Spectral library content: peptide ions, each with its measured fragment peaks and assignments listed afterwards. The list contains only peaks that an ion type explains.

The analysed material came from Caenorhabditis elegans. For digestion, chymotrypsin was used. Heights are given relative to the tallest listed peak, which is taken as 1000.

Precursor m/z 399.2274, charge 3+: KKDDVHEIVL
<pre>
1. 965.509 ... 157 <b8>
2. 937.511 ... 215 <a8>
3. 852.423 ... 1000 <b7>
4. 835.397 ... 248 <b7-NH3>
5. 834.411 ... 47 <b7-H2O>
6. 824.427 ... 371 <a7>
7. 723.380 ... 701 <b6>
8. 706.354 ... 322 <b6-NH3>
9. 695.385 ... 407 <a6>
10. 586.320 ... 83 <b5>
11. 558.325 ... 36 <a5>
12. 487.253 ... 93 <b4>
13. 481.204 ... 35 <internal DVHE>
14. 479.262 ... 51 <internal VHEI>
15. 474.745 ... 30 <b8-NH3^2>
16. 467.190 ... 87 <internal DDVH>
17. 417.710 ... 43 <b7-H2O^2>
18. 380.194 ... 34 <internal HEI>
19. 366.178 ... 105 <internal VHE>
20. 267.109 ... 108 <internal HE>
21. 257.198 ... 46 <b2>
22. 243.134 ... 34 <internal EI>
23. 237.135 ... 97 <internal VH>
24. 231.170 ... 32 <y2>
25. 215.139 ... 68 <internal EI-CO>
26. 132.102 ... 597 <y1>
27. 129.102 ... 363 <b2^2>
28. 110.071 ... 274 <H immonium>
</pre>
Match probability: 99%

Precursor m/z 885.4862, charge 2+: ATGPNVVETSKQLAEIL
<pre>
1. 1525.790 ... 229 <b15>
2. 1325.711 ... 197 <b13>
3. 1230.698 ... 373 <y11>
4. 1212.626 ... 247 <b12>
5. 1131.628 ... 284 <y10>
6. 1002.585 ... 168 <y9>
7. 869.439 ... 296 <b9>
8. 851.428 ... 246 <b9-H2O>
9. 639.347 ... 422 <b7>
10. 621.336 ... 446 <b7-H2O>
11. 540.279 ... 780 <b6>
12. 522.268 ... 623 <b6-H2O>
13. 512.285 ... 340 <a6>
14. 441.209 ... 229 <b5>
15. 424.184 ... 837 <b5-NH3>
16. 370.172 ... 223 <internal TGPN>
17. 368.194 ... 538 <internal GPNV>
18. 311.172 ... 626 <internal PNV>
19. 269.125 ... 567 <internal GPN>
20. 245.186 ... 469 <y2>
21. 212.103 ... 1000 <b3-H2O>
22. 173.092 ... 215 <b2>
23. 155.082 ... 249 <b2-H2O>
</pre>
Match probability: 99%